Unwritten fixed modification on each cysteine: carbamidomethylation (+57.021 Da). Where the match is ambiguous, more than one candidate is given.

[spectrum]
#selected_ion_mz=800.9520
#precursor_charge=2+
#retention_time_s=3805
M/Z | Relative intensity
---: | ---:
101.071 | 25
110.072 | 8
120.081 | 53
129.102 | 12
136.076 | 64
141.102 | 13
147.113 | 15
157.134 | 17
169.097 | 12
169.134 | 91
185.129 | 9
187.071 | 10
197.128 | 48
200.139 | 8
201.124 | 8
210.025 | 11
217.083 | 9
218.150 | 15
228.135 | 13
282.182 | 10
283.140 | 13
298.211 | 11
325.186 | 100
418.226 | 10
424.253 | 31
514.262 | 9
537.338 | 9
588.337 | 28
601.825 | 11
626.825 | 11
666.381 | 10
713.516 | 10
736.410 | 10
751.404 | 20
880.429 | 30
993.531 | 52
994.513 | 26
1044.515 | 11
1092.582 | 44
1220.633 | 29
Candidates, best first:
  LAPVQVLEYGEAIAK | high, 99%
Modified residues: none; Chemical formula: C74H121N17O22; Calculated mass: 1599.8872 Da; Mass error: +1.4 ppm; Matched intensity: 59%; From protein: Sorbin and SH3 domain-containing protein 1 (Sorbs1, Q62417); Position in protein: 1117-1131; Protein's organism: Mus musculus
Assignments: 147.113 y1 | 218.150 y2 | 588.337 y6 | 751.404 y7 | 880.429 y8 | 993.531 y9 | 1092.582 y10 | 1220.633 y11 | 185.129 b2 | 282.182 b3 | 129.102 y1-H2O | 200.139 y2-H2O | 201.124 y2-NH3 | 601.825 y11-H2O^2+ | 157.134 a2 | 325.186 internal-PVQ | 424.253 internal-PVQV | 537.338 internal-PVQVL | 666.381 internal-PVQVLE | 101.071 immonium Q | 136.076 immonium Y

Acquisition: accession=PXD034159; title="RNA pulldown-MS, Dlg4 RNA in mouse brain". Taxon: Mus musculus. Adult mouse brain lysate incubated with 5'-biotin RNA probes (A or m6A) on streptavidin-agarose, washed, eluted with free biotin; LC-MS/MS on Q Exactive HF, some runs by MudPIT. Sample details: material: brain lysate; extract: RNA pulldown eluate (biotin elution). Proteolysis was carried out with trypsin. Mass spectrometer used: Q Exactive HF.